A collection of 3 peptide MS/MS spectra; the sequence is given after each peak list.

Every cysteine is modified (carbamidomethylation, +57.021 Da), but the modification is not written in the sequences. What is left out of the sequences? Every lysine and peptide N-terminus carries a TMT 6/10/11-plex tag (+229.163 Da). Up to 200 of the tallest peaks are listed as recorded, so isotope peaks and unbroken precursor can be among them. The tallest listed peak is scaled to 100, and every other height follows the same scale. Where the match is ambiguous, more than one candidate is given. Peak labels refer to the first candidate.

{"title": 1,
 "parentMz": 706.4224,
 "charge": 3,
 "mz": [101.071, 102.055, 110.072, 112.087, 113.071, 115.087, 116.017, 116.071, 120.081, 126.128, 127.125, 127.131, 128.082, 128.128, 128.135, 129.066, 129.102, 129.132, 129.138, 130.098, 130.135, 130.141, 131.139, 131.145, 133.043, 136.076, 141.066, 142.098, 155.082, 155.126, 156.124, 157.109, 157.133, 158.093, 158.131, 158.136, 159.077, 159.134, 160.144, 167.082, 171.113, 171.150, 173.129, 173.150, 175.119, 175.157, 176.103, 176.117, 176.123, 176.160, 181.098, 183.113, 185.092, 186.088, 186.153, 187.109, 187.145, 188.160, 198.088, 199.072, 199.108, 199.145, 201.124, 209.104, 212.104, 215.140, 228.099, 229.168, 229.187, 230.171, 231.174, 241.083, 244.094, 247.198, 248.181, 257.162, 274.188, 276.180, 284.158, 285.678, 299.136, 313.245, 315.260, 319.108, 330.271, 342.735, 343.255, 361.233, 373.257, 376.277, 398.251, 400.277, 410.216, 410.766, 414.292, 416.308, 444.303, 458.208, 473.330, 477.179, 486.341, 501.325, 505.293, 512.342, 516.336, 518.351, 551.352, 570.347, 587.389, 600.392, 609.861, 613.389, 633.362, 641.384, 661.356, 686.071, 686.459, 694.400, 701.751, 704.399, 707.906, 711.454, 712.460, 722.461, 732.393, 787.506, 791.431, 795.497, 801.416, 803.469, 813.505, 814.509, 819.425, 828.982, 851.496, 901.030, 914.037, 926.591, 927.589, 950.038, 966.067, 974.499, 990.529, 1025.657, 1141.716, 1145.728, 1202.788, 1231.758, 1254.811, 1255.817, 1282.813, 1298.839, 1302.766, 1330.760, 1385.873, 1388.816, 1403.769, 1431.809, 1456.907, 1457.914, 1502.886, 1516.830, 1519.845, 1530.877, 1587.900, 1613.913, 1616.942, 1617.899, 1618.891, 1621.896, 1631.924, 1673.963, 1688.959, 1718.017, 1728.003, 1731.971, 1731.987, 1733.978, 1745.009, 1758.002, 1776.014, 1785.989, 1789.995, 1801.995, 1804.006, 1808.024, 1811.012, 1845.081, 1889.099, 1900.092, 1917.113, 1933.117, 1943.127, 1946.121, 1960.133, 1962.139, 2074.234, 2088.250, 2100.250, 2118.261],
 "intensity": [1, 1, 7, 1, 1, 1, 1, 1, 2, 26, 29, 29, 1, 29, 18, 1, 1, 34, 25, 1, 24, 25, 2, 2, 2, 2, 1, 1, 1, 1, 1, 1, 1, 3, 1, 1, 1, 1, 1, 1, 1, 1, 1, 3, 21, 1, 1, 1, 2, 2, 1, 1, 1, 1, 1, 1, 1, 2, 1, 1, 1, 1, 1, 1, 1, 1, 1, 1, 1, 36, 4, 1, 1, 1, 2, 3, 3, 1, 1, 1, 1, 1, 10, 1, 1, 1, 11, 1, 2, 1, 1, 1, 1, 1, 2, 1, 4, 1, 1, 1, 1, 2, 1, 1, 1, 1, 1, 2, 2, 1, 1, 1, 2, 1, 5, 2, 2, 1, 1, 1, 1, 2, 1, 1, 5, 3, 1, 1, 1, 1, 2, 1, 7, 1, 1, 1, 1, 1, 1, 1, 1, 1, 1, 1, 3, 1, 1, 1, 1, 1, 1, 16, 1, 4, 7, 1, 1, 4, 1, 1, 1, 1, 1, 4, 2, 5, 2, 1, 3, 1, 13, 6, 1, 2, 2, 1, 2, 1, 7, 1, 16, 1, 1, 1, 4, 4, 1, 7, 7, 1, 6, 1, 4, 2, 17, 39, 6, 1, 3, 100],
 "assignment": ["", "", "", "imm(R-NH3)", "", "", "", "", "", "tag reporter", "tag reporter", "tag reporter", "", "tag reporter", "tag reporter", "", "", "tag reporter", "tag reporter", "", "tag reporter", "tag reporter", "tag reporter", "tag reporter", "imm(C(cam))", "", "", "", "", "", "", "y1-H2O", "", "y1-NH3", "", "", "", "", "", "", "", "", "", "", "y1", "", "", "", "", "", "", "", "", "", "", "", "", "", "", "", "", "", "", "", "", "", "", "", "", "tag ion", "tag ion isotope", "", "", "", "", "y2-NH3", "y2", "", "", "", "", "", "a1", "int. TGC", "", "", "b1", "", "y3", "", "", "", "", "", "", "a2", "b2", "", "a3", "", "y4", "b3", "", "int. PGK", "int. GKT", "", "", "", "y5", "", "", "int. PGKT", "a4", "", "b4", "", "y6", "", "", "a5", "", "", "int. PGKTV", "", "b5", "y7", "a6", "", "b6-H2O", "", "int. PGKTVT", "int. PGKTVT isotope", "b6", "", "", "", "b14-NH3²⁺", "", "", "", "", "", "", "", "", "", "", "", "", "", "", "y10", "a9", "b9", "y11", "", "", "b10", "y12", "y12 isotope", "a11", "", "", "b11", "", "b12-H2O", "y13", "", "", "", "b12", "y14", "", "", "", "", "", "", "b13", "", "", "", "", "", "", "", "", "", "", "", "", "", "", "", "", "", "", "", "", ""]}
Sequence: ITGCASPGKTVTIVVR
Chance of being right: 99%
PTMs: only the fixed ones
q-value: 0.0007
Protein match: T-complex protein 1 subunit delta (CCT4, P50991)

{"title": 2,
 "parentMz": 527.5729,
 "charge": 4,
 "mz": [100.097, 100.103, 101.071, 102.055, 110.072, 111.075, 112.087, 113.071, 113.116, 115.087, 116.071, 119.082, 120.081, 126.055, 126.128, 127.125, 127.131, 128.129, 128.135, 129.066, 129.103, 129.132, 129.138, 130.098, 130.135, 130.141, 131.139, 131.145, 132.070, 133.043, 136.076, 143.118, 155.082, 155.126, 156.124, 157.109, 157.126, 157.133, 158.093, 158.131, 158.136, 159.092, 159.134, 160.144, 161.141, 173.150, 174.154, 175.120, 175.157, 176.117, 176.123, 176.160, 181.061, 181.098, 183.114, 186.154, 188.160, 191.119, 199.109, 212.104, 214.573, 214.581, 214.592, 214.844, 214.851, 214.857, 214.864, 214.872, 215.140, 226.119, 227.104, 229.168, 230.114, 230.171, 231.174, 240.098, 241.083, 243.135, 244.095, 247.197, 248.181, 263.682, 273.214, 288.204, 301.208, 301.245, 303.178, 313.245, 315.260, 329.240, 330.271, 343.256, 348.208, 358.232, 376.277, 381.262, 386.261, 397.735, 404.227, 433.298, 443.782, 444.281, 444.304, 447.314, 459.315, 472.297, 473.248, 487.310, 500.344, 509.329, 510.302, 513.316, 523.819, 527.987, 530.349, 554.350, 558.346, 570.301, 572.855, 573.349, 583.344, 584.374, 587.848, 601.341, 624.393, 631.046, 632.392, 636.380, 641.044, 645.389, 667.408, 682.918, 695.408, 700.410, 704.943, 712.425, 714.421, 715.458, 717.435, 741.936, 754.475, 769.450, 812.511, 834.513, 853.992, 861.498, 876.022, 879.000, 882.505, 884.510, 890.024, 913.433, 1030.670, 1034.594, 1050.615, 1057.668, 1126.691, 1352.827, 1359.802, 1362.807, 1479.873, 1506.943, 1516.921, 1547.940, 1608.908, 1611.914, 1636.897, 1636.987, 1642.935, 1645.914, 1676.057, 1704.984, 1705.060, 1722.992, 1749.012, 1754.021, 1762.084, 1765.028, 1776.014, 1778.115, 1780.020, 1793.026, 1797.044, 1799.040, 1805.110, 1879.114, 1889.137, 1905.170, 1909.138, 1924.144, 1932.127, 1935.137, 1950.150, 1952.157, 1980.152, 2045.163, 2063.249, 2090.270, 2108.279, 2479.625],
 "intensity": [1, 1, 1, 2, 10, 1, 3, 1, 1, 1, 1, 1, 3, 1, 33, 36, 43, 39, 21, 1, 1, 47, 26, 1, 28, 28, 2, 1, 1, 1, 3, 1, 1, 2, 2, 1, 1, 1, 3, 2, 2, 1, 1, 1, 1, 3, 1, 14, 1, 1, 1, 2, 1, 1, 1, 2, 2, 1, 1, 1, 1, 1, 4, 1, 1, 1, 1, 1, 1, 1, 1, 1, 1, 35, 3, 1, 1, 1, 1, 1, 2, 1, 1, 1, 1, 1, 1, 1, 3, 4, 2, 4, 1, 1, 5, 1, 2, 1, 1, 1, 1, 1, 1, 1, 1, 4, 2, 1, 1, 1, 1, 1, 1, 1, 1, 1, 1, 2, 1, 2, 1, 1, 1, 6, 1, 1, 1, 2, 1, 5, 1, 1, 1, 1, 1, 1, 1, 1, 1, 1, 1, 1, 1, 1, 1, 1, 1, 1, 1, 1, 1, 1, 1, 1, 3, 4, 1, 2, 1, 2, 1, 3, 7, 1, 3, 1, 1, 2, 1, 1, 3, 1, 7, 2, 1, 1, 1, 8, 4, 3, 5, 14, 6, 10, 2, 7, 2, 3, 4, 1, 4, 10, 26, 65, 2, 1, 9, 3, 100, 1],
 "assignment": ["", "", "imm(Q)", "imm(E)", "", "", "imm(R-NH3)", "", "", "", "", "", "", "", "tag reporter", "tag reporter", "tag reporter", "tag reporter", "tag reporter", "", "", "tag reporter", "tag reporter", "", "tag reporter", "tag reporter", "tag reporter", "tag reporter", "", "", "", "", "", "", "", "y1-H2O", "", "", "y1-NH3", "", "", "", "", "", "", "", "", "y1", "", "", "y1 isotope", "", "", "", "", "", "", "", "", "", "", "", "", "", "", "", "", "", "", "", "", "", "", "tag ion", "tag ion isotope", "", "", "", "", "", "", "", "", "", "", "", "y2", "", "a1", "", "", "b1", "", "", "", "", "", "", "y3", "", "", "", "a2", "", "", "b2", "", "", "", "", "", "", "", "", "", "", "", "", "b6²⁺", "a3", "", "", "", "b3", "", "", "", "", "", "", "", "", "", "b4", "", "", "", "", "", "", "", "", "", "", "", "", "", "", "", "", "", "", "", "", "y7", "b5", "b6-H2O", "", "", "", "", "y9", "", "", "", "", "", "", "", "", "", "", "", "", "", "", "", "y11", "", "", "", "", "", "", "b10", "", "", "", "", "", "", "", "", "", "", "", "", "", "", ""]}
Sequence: IEEVKSTTKTQR
Chance of being right: 90%
PTMs: only the fixed ones
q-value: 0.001
Protein match: RuvB-like 1 (RUVBL1, Q9Y265)

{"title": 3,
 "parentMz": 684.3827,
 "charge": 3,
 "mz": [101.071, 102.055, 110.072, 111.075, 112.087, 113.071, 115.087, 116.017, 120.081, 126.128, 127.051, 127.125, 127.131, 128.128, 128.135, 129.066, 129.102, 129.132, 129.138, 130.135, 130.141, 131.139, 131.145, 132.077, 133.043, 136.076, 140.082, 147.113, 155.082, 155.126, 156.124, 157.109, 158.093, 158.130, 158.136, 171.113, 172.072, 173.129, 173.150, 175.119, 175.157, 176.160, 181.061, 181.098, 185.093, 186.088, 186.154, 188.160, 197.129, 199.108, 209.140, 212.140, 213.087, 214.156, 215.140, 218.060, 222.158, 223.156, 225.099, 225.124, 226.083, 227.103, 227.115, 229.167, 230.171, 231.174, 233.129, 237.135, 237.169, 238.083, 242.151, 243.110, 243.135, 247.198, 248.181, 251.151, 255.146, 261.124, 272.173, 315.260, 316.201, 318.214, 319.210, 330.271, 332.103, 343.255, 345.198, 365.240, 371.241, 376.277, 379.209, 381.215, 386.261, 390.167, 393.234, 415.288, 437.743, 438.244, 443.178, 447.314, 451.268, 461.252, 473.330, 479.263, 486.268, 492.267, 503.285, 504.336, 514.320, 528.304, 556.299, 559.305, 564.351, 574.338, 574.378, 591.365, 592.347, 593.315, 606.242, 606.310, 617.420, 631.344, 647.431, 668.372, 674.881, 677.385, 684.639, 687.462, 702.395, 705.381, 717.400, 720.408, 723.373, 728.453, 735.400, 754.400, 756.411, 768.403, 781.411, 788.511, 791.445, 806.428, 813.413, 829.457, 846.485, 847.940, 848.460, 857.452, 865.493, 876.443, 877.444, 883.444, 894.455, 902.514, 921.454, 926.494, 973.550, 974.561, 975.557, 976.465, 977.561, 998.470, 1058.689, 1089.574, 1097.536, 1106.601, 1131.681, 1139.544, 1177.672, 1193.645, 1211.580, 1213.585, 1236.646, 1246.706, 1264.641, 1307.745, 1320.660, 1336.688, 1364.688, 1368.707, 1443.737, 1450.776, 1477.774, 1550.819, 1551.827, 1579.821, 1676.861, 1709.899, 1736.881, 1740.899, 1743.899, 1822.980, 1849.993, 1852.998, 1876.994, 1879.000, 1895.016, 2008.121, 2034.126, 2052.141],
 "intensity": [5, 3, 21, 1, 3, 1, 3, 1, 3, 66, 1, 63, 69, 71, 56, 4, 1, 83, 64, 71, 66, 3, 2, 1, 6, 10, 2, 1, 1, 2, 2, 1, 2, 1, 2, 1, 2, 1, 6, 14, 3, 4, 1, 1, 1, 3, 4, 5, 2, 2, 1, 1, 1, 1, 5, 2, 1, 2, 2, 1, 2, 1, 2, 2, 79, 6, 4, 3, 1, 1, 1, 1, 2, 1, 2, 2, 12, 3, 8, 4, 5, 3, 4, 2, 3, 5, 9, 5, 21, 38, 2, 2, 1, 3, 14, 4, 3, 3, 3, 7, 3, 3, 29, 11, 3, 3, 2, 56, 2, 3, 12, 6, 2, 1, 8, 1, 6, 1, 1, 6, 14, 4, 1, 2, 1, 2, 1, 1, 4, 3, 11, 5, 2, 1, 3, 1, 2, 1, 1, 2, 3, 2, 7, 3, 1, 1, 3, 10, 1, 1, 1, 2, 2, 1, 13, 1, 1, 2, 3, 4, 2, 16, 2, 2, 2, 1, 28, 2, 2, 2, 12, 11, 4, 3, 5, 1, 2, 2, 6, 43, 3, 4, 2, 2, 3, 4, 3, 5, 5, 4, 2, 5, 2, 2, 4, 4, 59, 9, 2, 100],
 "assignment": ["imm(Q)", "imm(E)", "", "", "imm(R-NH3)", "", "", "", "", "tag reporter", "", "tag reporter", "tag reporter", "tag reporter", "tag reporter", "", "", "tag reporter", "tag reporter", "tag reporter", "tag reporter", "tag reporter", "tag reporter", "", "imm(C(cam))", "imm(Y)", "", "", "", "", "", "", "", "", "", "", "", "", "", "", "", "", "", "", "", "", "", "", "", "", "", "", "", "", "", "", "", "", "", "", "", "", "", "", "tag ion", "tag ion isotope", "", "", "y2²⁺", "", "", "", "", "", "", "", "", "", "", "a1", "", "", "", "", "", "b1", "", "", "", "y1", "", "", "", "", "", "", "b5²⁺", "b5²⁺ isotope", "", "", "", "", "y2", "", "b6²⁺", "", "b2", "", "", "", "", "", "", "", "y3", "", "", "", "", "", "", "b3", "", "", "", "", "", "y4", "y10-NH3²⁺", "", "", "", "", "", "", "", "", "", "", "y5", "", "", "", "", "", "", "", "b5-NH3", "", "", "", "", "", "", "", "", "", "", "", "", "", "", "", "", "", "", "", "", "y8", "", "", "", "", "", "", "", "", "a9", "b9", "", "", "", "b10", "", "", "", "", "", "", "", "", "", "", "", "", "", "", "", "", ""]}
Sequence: LCQSRPYETITPK
Chance of being right: 90%
PTMs: only the fixed ones
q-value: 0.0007
Protein match: Zinc finger protein 318 (ZNF318, Q5VUA4)

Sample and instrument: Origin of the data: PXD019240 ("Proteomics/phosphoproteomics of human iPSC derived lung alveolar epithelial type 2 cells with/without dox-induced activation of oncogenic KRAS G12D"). Sample species: Homo sapiens. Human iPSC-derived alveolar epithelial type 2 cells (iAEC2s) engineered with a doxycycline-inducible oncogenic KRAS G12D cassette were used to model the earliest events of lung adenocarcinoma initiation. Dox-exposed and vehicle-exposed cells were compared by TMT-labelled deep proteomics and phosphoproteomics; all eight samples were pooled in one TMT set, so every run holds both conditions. Protease: trypsin. The mass spectrometer was Q Exactive HF-X. Note that fragments of known charge are reported as if singly charged.